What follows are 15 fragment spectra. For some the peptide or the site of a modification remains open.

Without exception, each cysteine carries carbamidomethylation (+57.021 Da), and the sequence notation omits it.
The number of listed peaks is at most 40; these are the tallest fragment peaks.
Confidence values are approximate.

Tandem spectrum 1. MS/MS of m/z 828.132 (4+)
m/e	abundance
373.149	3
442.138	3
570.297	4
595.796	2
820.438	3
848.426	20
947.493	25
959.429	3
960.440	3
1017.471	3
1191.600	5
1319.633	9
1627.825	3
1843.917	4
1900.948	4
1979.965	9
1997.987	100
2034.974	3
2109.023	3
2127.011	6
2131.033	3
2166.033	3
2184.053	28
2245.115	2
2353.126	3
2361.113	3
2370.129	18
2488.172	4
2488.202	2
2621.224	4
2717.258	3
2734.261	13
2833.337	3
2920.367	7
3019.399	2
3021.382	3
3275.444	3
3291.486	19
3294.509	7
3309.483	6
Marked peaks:
| m/z | ion |
|---|---|
| 960.440 | y_15(2+) |
| 2245.115 | y_18 |
| 2734.261 | y_22 |
| 2833.337 | y_23 |
| 2920.367 | y_24 |
| 2717.258 | y_22-17 |
Rank 1: QCTSVNMEDLVIAHHEMGHIQYFMQYK [uncertain]

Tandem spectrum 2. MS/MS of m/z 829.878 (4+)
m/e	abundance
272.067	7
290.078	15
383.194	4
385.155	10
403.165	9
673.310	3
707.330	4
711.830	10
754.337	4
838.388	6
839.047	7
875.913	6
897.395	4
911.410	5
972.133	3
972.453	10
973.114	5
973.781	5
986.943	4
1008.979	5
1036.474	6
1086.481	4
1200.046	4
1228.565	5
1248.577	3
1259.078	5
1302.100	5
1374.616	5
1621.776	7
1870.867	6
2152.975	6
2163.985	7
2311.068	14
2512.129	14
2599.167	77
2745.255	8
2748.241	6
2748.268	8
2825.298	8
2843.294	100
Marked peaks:
| m/z | ion |
|---|---|
| 1621.776 | y_13 |
| 875.913 | y_14(2+) |
| 2163.985 | y_17 |
| 2311.068 | y_18 |
| 2512.129 | y_21 |
| 2599.167 | y_22 |
| 2843.294 | y_24 |
| 290.078 | b_2 |
| 403.165 | b_3 |
| 1870.867 | y_15-17 |
| 2825.298 | y_24-18 |
| 272.067 | b_2-18 |
| 385.155 | b_3-18 |
Rank 1: ECLAPFSGGSFFEHEGRPLCENHFHAQR [probable]
Modifications: only the fixed ones
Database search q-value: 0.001
Residues the ladder does not order: E1-C2, P5-F6, G8-S10, F12-H14, G16-R28

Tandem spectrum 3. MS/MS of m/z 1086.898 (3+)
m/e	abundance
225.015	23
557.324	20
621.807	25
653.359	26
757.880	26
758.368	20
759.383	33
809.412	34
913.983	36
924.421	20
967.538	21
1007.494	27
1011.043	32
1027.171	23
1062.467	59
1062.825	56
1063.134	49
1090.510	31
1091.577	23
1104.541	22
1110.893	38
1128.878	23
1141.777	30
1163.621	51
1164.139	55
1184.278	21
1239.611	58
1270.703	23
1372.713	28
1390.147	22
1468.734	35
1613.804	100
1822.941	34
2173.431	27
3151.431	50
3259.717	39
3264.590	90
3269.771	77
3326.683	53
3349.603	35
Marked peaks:
| m/z | ion |
|---|---|
| 1239.611 | y_11 |
| 757.880 | b_14(2+) |
| 1613.804 | b_15 |
| 1164.139 | b_22(2+) |
Rank 1: KYAHM(+15.99)VDVGQVGVNVPIPVPLPMFSFTGSR [uncertain]

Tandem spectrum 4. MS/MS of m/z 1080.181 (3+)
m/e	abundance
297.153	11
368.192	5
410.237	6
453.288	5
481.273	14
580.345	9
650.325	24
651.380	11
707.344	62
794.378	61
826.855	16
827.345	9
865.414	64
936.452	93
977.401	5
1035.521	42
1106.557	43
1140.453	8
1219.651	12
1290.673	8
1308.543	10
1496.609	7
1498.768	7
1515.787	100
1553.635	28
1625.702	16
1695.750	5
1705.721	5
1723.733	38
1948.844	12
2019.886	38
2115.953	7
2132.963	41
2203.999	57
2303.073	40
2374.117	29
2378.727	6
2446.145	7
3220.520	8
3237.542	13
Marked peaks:
| m/z | ion |
|---|---|
| 650.325 | y_6 |
| 707.344 | y_7 |
| 794.378 | y_8 |
| 865.414 | y_9 |
| 936.452 | y_10 |
| 1035.521 | y_11 |
| 1106.557 | y_12 |
| 1219.651 | y_13 |
| 1290.673 | y_14 |
| 1515.787 | y_16 |
| 977.401 | b_7 |
| 1140.453 | b_8 |
| 1308.543 | b_10 |
| 1496.609 | b_12 |
| 1553.635 | b_13 |
| 826.855 | b_14(2+) |
| 1723.733 | b_15 |
| 1948.844 | b_17 |
| 2019.886 | b_18 |
| 2132.963 | b_19 |
| 2203.999 | b_20 |
| 2303.073 | b_21 |
| 2374.117 | b_22 |
| 1498.768 | y_16-17 |
| 1705.721 | b_15-18 |
| 2115.953 | b_19-17 |
| 1695.750 | a_15 |
| 297.153 | int APQ |
| 368.192 | int APQA |
| 410.237 | int PQAL |
| 481.273 | int PQALA |
| 580.345 | int PQALAV |
Rank 1: FCQEFQHYPAMGGVAPQALAVAASGPGSSFR [secure]
Modifications: only the fixed ones
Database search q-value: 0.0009
Residues the ladder does not order: F1-H7, P9-A10, M11-G12, P16-Q17, P26-R31

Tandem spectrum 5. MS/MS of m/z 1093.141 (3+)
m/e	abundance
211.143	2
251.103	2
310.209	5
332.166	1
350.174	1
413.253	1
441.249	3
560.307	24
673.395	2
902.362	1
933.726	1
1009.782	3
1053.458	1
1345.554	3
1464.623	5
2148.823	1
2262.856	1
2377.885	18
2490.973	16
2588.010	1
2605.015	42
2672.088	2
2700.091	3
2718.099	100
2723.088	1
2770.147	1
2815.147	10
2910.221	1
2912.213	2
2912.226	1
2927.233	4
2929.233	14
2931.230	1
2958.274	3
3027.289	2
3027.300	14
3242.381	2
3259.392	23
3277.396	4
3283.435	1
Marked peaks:
| m/z | ion |
|---|---|
| 251.103 | y_2 |
| 350.174 | y_3 |
| 560.307 | y_5 |
| 673.395 | y_6 |
| 2148.823 | b_18 |
| 2262.856 | b_19 |
| 2377.885 | b_20 |
| 2490.973 | b_21 |
| 2605.015 | b_22 |
| 2718.099 | b_23 |
| 2815.147 | b_24 |
| 1464.623 | b_25(2+) |
| 3027.300 | b_26 |
| 332.166 | y_3-18 |
| 2700.091 | b_23-18 |
| 2910.221 | b_25-18 |
| 3277.396 | p |
| 211.143 | int LP |
| 310.209 | int PIV |
| 441.249 | int PIVM |
Rank 1: TSGYLTTHTYCCSHGDFCNDINLPIVMT [probable]
Modifications: only the fixed ones
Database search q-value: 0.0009
Residues the ladder does not order: T1-C18, M27-T28

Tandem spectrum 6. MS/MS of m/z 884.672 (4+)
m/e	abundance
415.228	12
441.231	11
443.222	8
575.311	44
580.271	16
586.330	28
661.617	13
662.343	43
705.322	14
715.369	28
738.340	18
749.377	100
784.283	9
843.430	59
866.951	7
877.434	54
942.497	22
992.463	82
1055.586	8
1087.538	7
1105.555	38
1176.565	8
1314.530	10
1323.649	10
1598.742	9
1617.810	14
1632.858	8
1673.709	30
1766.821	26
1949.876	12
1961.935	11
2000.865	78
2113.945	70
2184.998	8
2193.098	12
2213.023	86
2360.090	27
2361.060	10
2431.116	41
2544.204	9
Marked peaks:
| m/z | ion |
|---|---|
| 575.311 | y_5 |
| 662.343 | y_6 |
| 749.377 | y_7 |
| 877.434 | y_8 |
| 992.463 | y_9 |
| 1105.555 | y_10 |
| 1176.565 | y_11 |
| 1323.649 | y_12 |
| 1314.530 | b_10 |
| 1673.709 | b_13 |
| 2000.865 | b_16 |
| 2113.945 | b_17 |
| 705.322 | b_17(3+) |
| 2213.023 | b_18 |
| 738.340 | b_18(3+) |
| 2360.090 | b_19 |
| 2431.116 | b_20 |
| 2544.204 | b_21 |
| 1087.538 | y_10-18 |
| 441.231 | int PTEL |
Rank 1: DHSPCWKDKCPVYPTELVFALDQSSGITER [probable]
Modifications: only the fixed ones
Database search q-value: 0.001
Residues the ladder does not order: D1-C10, P11-Y13, P14-E16, G26-R30

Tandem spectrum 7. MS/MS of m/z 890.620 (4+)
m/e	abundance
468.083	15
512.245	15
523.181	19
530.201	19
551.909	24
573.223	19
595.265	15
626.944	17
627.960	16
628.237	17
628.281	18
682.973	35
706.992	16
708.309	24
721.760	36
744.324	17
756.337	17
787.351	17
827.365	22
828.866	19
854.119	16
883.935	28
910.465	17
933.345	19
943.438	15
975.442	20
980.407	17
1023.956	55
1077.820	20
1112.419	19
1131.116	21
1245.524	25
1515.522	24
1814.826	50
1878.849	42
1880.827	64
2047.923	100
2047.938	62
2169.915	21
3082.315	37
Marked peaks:
| m/z | ion |
|---|---|
| 708.309 | y_6 |
| 827.365 | y_15(2+) |
| 551.909 | y_15(3+) |
| 1878.849 | y_18 |
| 626.944 | y_18(3+) |
| 975.442 | y_19(2+) |
| 1023.956 | y_20(2+) |
| 682.973 | y_20(3+) |
| 721.760 | b_12(2+) |
| 1814.826 | y_18-64 |
| 943.438 | y_19-64(2+) |
Rank 1: GNCFCYGHASQCAPAPGAPAHAEGM(+15.99)VHGACICK [uncertain]

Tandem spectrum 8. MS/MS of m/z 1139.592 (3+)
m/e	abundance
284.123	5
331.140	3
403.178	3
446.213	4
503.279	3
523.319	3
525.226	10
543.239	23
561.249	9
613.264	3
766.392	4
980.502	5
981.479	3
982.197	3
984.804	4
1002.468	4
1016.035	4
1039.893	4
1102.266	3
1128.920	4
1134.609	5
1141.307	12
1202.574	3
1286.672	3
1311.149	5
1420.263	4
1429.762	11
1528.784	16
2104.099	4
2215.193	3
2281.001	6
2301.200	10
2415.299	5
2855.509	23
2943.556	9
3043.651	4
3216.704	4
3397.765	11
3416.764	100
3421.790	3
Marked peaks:
| m/z | ion |
|---|---|
| 503.279 | y_11(2+) |
| 1528.784 | y_17 |
| 980.502 | y_21(2+) |
| 1016.035 | y_22(2+) |
| 2215.193 | y_24 |
| 2415.299 | y_26 |
| 2943.556 | y_32 |
| 3216.704 | y_35 |
| 561.249 | b_6 |
| 1002.468 | b_11 |
| 1202.574 | b_13 |
| 1420.263 | y_31-17(2+) |
| 284.123 | b_3-18 |
| 543.239 | b_6-18 |
| 3416.764 | p |
Rank 1: AETATSPTSGVISLAATTTKPPGSGQVAAAM(+15.99)IGSAAK [probable]
Modifications: oxidation on M31
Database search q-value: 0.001
Residues the ladder does not order: A1-E2, T3-T5, P7-V11, I12-S13, L14-A15, T17-K20, P21-Q26, V27-K37

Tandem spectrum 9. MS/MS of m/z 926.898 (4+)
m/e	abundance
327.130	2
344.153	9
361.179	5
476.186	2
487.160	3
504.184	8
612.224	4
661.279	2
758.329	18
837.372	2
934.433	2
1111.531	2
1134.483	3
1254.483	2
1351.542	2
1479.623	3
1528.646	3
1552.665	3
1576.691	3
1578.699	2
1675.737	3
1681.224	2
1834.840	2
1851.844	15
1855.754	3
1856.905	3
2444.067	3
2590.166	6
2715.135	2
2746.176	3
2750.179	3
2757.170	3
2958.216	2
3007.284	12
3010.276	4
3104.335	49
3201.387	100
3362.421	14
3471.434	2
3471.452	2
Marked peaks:
| m/z | ion |
|---|---|
| 661.279 | y_5 |
| 758.329 | y_6 |
| 1111.531 | y_9 |
| 1528.646 | y_12 |
| 1134.483 | y_18(2+) |
| 2590.166 | y_21 |
| 2750.179 | y_22 |
| 3007.284 | y_24 |
| 3104.335 | y_25 |
| 1552.665 | y_25(2+) |
| 3201.387 | y_26 |
| 1681.224 | y_27(2+) |
| 344.153 | b_3 |
| 504.184 | b_4 |
| 327.130 | b_3-17 |
| 487.160 | b_4-17 |
| 612.224 | int PPPCC |
Rank 1: TNQCPPPCCPPKPCCPPKPCCPQKPPCCPK [probable]
Modifications: only the fixed ones
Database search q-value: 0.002
Residues the ladder does not order: T1-Q3, P7-C8, P10-K12, P13-K18, P19-C21, P22-K24, P26-K30

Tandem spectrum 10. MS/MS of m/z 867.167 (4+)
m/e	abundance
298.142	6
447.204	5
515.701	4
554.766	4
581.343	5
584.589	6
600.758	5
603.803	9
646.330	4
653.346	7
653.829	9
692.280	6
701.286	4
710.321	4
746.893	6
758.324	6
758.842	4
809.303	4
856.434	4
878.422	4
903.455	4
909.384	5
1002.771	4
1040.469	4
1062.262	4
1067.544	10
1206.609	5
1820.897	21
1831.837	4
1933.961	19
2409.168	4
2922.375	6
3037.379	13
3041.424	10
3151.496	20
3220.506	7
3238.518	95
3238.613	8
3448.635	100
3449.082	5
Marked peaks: none made
Rank 1: no confident match

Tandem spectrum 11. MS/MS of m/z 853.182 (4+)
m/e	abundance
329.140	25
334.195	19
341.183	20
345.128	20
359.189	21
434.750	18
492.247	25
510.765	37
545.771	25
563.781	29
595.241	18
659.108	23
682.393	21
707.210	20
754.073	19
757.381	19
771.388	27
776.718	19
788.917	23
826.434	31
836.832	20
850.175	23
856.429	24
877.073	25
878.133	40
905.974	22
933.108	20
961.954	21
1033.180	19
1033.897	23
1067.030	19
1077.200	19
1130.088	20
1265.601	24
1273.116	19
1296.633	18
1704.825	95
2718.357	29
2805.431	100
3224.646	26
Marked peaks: none made
Rank 1: none found

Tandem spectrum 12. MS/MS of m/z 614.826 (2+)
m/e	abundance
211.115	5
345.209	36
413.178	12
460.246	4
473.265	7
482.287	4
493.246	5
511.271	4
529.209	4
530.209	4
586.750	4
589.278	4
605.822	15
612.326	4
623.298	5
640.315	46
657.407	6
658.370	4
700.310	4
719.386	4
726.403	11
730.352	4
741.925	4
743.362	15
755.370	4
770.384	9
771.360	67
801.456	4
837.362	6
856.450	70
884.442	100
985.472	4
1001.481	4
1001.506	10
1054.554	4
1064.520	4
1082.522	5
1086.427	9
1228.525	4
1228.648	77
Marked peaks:
| m/z | ion |
|---|---|
| 345.209 | y_3 |
| 1001.506 | y_8 |
| 511.271 | b_4 |
| 640.315 | b_5 |
| 771.360 | b_6 |
| 884.442 | b_7 |
| 1082.522 | b_9 |
| 211.115 | b_2-17 |
| 623.298 | b_5-17 |
| 1064.520 | b_9-18 |
| 743.362 | a_6 |
| 856.450 | a_7 |
| 605.822 | p-18(2+) |
| 1228.648 | p |
| 413.178 | int PWE |
Rank 1: ARPWEMLPTK [probable]
Modifications: none
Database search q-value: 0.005
Residues the ladder does not order: A1-R2, P3-W4, P8-T9

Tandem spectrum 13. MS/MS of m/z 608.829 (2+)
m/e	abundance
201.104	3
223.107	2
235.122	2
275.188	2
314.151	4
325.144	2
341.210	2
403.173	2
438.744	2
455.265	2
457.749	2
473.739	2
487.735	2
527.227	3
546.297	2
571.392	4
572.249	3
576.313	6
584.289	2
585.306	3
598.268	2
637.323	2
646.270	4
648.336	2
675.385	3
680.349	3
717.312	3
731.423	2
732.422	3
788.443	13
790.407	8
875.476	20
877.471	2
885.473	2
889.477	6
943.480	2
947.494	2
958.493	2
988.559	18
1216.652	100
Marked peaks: none made
Rank 1: not identified

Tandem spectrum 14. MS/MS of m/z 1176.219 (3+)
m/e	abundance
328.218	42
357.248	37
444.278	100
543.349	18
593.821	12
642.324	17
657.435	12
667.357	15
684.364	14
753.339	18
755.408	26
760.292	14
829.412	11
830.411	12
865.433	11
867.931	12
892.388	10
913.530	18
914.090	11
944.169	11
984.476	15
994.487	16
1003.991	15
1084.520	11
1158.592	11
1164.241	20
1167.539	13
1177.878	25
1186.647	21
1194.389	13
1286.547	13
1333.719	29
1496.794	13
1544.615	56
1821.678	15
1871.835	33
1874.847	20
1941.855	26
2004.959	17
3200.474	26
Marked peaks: none made
Rank 1: no confident match

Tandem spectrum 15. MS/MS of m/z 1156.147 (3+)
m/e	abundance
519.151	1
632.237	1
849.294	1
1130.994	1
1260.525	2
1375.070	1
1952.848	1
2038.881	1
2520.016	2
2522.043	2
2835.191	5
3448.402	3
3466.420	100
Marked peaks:
| m/z | ion |
|---|---|
| 2038.881 | y_17 |
| 1260.525 | y_21(2+) |
| 2835.191 | y_24 |
| 519.151 | b_4 |
| 632.237 | b_5 |
| 3466.420 | p |
Rank 1: NECDISEVCTGYSPECPKDEFQANGFPCR [uncertain]

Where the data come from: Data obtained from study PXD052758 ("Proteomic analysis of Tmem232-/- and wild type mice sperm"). The sample derives from Mus musculus. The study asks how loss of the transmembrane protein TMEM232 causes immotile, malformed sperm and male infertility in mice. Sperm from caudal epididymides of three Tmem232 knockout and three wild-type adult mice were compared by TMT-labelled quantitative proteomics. The proteins had been digested by trypsin. The instrument was timsTOF Pro. Note that fragments of known charge are reported as if singly charged.